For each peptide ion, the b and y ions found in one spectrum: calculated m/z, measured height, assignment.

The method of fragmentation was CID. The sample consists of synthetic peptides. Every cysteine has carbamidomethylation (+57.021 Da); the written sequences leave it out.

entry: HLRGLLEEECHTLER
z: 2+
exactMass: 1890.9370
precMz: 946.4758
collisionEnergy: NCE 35
mz_values: [304.162,407.251,410.245,417.246,472.716,474.767,518.293,537.238,539.288,577.357,619.303,655.352,658.301,687.833,690.441,738.357,743.354,794.899,815.383,819.484,821.404,859.420,877.946,948.526,1073.468,1077.569,1202.511,1237.599,1315.595,1374.658,1428.679,1485.700,1588.790,1717.833]
intensity_values: [7.0,15.8,1.8,8.8,10.5,5.3,19.3,5.3,3.5,14.0,10.5,29.8,10.5,38.6,26.3,17.5,21.1,15.8,100.0,98.2,66.7,63.1,33.3,10.5,71.9,82.5,22.8,14.0,19.3,15.8,10.5,77.2,5.3,70.2]
label: ["y2","b3","b7²⁺","y3","y7²⁺","b8²⁺","y4","y8²⁺","b9²⁺","b5","b10²⁺","y5","y10²⁺","b11²⁺","b6","b12²⁺","y12²⁺","b13²⁺","y6","b7","y13²⁺","b14²⁺","y14²⁺","b8","y8","b9","y9","b10","y10","b11","y11","y12","b13","b14"]

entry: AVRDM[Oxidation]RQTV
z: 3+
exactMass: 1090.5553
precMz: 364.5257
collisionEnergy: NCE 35
mz_values: [118.086,171.113,219.134,221.624,295.142,325.668,347.193,373.192,383.182,437.222,442.241,461.232,487.745,503.294,510.766]
intensity_values: [6.2,8.2,4.1,1.0,2.1,29.9,3.1,4.1,1.0,15.5,10.3,68.0,100.0,2.1,18.6]
label: ["y1","b2","y2","b4²⁺","b5²⁺","y5²⁺","y3","b6²⁺","y6²⁺","b7²⁺","b4","y7²⁺","b8²⁺","y4","y8²⁺"]

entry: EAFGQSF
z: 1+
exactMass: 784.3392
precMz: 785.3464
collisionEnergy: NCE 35
mz_values: [253.118,348.155,381.177,405.177,438.198,533.235,585.267,620.267,656.304]
intensity_values: [2.1,4.2,7.3,3.1,10.4,54.2,100.0,45.8,3.1]
label: ["y2","b3","y3","b4","y4","b5","y5","b6","y6"]

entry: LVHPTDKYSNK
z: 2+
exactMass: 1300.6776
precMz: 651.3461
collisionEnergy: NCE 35
mz_values: [261.156,332.177,348.188,350.219,476.740,477.756,511.251,521.272,545.270,548.319,578.293,594.804,639.346,663.346,754.373,791.441,855.421,952.473,954.504,1041.536,1089.532,1155.579]
intensity_values: [2.0,15.0,1.0,41.0,8.0,1.0,4.0,6.0,94.0,1.0,8.0,5.0,16.0,8.0,3.0,2.0,5.0,100.0,4.0,3.0,5.0,4.0]
label: ["y2","b6²⁺","y3","b3","y8²⁺","b8²⁺","y4","b9²⁺","y9²⁺","b5","b10²⁺","y10²⁺","y5","b6","y6","b7","y7","y8","b8","b9","y9","b10"]

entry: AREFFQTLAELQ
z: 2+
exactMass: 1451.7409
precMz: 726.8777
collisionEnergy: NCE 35
mz_values: [260.160,357.188,389.203,390.195,440.719,460.240,497.261,504.257,532.780,573.324,597.301,651.325,653.843,674.372,691.359,779.383,802.430,880.431,949.499,993.515,1064.552,1096.567,1193.595,1225.610,1306.679]
intensity_values: [16.4,3.0,7.5,3.0,1.5,17.9,7.5,9.0,9.0,11.9,61.2,20.9,38.8,100.0,11.9,22.4,10.4,14.9,7.5,52.2,41.8,3.0,62.7,1.5,49.2]
label: ["y2","b3","y3","b6²⁺","b7²⁺","y4","b8²⁺","b4","b9²⁺","y5","b10²⁺","b5","b11²⁺","y6","y11²⁺","b6","y7","b7","y8","b8","b9","y9","b10","y10","b11"]

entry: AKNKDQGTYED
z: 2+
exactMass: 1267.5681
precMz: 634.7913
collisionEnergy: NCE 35
mz_values: [200.139,263.087,314.182,422.220,426.151,442.277,503.751,557.304,568.273,584.220,599.273,685.363,712.278,742.384,827.305,843.432,955.400,1006.495,1069.443]
intensity_values: [11.1,4.8,11.1,4.8,9.5,19.0,19.0,77.8,100.0,19.0,15.9,39.7,68.3,7.9,20.6,36.5,19.0,33.3,58.7]
label: ["b2","y2","b3","b8²⁺","y3","b4","b9²⁺","b5","b10²⁺","y5","y10²⁺","b6","y6","b7","y7","b8","y8","b9","y9"]

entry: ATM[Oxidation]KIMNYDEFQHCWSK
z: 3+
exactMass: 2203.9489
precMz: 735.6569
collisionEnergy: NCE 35
mz_values: [234.145,359.160,420.224,448.222,496.724,561.307,580.255,607.265,618.759,680.799,692.347,700.290,717.314,757.312,806.390,813.358,822.832,845.372,879.374,893.373,943.422,969.453,986.413,992.441,1016.939,1029.929,1067.463,1084.480,1121.483,1213.523,1236.510,1488.650]
intensity_values: [9.7,6.5,16.1,6.5,25.8,61.3,32.3,12.9,6.5,6.5,12.9,35.5,100.0,12.9,6.5,16.1,38.7,16.1,54.8,9.7,61.3,3.2,19.4,22.6,29.0,16.1,6.5,19.4,9.7,9.7,9.7,3.2]
label: ["y2","y5²⁺","y3","b4","y7²⁺","b5","y4","b10²⁺","y9²⁺","b11²⁺","b6","y10²⁺","y5","y11²⁺","b7","b13²⁺","y12²⁺","y6","y13²⁺","b14²⁺","y14²⁺","b8","b15²⁺","y7","y15²⁺","b16²⁺","y16²⁺","b9","y8","b10","y9","b12"]

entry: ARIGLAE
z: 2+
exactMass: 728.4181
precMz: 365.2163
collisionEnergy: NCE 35
mz_values: [148.060,219.098,228.146,291.690,332.182,341.230,389.203,398.251,502.287,511.335,582.372]
intensity_values: [45.0,33.0,15.0,10.0,6.0,4.0,2.0,3.0,21.0,45.0,100.0]
label: ["y1","y2","b2","b6²⁺","y3","b3","y4","b4","y5","b5","b6"]

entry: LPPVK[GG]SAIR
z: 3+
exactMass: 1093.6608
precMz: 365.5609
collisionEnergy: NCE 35
mz_values: [175.119,211.144,288.203,308.197,325.205,344.709,359.240,394.243,404.240,407.265,442.769,446.272,460.782,491.296,649.403]
intensity_values: [2.0,19.0,18.0,2.0,43.0,16.0,32.0,1.0,12.0,15.0,100.0,31.0,1.0,26.0,1.0]
label: ["y1","b2","y2","b3","b5²⁺","y5²⁺","y3","y6²⁺","b7²⁺","b4","y7²⁺","y4","b8²⁺","y8²⁺","b5"]

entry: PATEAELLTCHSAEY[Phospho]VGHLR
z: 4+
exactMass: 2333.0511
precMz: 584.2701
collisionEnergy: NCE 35
mz_values: [169.097,175.119,213.135,241.645,270.145,275.465,288.203,291.180,318.480,342.159,371.169,399.187,416.856,425.262,470.225,477.216,482.283,503.882,512.734,541.576,556.250,599.267,612.290,622.285,624.780,645.964,655.806,682.959,688.978,691.324,704.795,712.351,720.654,722.661,746.340,755.319,811.861,824.381,825.435,868.403,877.361,932.924,953.424,955.406,968.443,1024.461,1032.964,1111.493]
intensity_values: [2.0,3.0,5.0,4.0,5.0,3.0,8.0,4.0,2.0,3.0,4.0,7.0,7.0,12.0,18.0,15.0,37.0,28.0,27.0,19.0,39.0,12.0,5.0,5.0,14.0,22.0,8.0,23.0,9.0,7.0,16.0,27.0,7.0,68.0,34.0,100.0,50.0,8.0,14.0,32.0,18.0,8.0,6.0,3.0,33.0,4.0,6.0,3.0]
label: ["b2","y1","y3²⁺","y4²⁺","b3","y6³⁺","y2","y5²⁺","y7³⁺","y8³⁺","y9³⁺","b4","y10³⁺","y3","b5","y7²⁺","y4","y12³⁺","y8²⁺","y13³⁺","y9²⁺","b6","b11²⁺","y15³⁺","y10²⁺","y16³⁺","b12²⁺","b18³⁺","y17³⁺","b13²⁺","y11²⁺","b7","b19³⁺","y18³⁺","y19³⁺","y12²⁺","y13²⁺","y6","b8","y14²⁺","b15²⁺","y15²⁺","y7","b17²⁺","y16²⁺","y8","y17²⁺","y9"]

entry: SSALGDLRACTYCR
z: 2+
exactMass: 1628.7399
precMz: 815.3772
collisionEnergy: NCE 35
mz_values: [416.214,493.718,498.213,550.260,599.261,607.774,636.285,692.827,728.345,759.291,771.861,800.426,830.328,871.463,1031.494,1132.542,1295.605,1455.635]
intensity_values: [1.0,1.0,2.0,100.0,4.0,1.0,1.0,2.0,3.0,4.0,3.0,10.0,12.0,1.0,2.0,2.0,3.0,3.0]
label: ["b5","y7²⁺","y3","y8²⁺","y4","y9²⁺","y10²⁺","y11²⁺","y12²⁺","y5","y13²⁺","b8","y6","b9","b10","b11","b12","b13"]

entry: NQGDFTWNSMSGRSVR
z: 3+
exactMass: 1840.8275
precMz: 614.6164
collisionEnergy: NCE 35
mz_values: [243.109,440.227,497.248,590.288,640.812,714.346,771.860,800.370]
intensity_values: [5.0,1.0,4.0,7.0,8.0,9.0,7.0,100.0]
label: ["b2","y8²⁺","y9²⁺","y10²⁺","y11²⁺","y12²⁺","y13²⁺","y14²⁺"]